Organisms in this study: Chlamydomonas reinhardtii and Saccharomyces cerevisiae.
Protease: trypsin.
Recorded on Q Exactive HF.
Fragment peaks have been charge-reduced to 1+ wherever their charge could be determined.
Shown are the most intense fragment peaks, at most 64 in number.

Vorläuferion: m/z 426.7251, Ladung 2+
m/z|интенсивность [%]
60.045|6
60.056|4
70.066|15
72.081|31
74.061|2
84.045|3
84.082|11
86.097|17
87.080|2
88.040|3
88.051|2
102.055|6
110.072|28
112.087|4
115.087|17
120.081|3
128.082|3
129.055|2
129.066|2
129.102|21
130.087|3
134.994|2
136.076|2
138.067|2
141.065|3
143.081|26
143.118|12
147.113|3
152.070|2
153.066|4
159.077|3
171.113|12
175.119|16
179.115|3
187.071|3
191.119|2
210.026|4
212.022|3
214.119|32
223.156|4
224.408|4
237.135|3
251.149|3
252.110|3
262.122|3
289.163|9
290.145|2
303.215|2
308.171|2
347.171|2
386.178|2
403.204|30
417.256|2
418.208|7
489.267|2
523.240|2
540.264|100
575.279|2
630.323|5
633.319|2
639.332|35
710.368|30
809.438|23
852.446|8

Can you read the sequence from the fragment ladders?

From precursor m/z 426.7251 and charge 2+, the neutral mass comes to 851.436 Da.

Series: y; read from: C-terminus; start: water plus a proton (19.018):
y1 175.119: +156.101 = R
y(n) 289.163: +114.044 = a gap consistent with N, or G + G
y(n) 403.204: +114.041 = N
y(n) 540.264: +137.060 = H
y(n) 639.332: +99.068 = V
y(n) 710.368: +71.036 = A
Subtract the last y ion from the whole peptide (MH+): 142.07 = a gap consistent with A + A

Series: b; read from: N-terminus; start: a proton (1.007):
b(n) 143.081: +142.074 = a gap consistent with A + A
b(n) 214.119: +71.038 = A

Combined: (142.074 Da)AVHN(114.044 Da)R. These steps give only the mass of each gap.

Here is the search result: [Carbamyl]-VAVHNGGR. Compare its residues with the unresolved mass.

[Carbamyl]-V weighs 142.074, for the gap of 142.074.
GG weighs 114.043, for the gap of 114.044.
The whole peptide comes to 851.436 Da, against 851.436 measured.

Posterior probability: 90%
Labelled peaks:
imm. V 72.081
imm. H 110.072
imm. R-17 112.087
a1 115.087
b1 143.081
internal-AV-28 143.118
internal-AV 171.113
y1 175.119
b2 214.119
internal-VH 237.135
internal-HN 252.110
y5-17^2+ 262.122
y3 289.163
internal-AVH 308.171
y7-17^2+ 347.171
y4-17 386.178
y4 403.204
p-17^2+ 418.208
y5-17 523.240
y5 540.264
y6 639.332
y7 710.368
p 852.446